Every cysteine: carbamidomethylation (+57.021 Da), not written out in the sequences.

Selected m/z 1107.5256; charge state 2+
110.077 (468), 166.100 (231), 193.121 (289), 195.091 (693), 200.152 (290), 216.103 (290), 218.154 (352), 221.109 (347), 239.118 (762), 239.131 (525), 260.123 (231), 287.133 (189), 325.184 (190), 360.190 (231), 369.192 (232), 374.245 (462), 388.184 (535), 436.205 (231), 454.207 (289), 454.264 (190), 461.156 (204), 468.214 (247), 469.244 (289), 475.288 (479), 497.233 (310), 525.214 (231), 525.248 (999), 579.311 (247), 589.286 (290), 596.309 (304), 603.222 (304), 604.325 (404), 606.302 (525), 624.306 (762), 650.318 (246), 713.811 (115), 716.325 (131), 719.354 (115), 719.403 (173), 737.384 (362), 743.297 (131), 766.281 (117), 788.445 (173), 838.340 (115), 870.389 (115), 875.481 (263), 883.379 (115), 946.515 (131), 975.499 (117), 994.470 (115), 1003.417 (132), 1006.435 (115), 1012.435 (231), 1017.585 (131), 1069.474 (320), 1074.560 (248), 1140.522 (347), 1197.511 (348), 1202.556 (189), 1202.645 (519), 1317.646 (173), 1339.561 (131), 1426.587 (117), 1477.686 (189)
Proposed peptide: HTTNAVICDGAGAASALETGVAK
Estimated confidence: confident
Close rivals: none found
Bonds covered: 17 of 22
Protein's organism: Helicobacter pylori
Peak assignments: 218.154 is y2; 374.245 is y4; 475.288 is y5; 604.325 is y6; 788.445 is y8; 875.481 is y9; 946.515 is y10; 1017.585 is y11; 1074.560 is y12; 1202.645 is y14; 1317.646 is y15; 1477.686 is y16; 239.118 is b2; 454.207 is b4; 525.248 is b5; 624.306 is b6; 737.384 is b7; 1012.435 is b9; 1069.474 is b10; 1140.522 is b11; 1197.511 is b12; 1339.561 is b14; 1426.587 is b15; 713.811 is b15^2; 870.389 is b18^2; 650.318 is y15-18^2; 221.109 is b2-18; 436.205 is b4-18; 606.302 is b6-18; 719.403 is b7-18; 994.470 is b9-18; 596.309 is a6; 287.133 is int(TNA); 388.184 is int(TTNA)

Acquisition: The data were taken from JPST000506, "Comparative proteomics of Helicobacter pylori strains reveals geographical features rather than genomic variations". Experimental condition: organism: Helicobacter pylori. Protease for the digest: trypsin.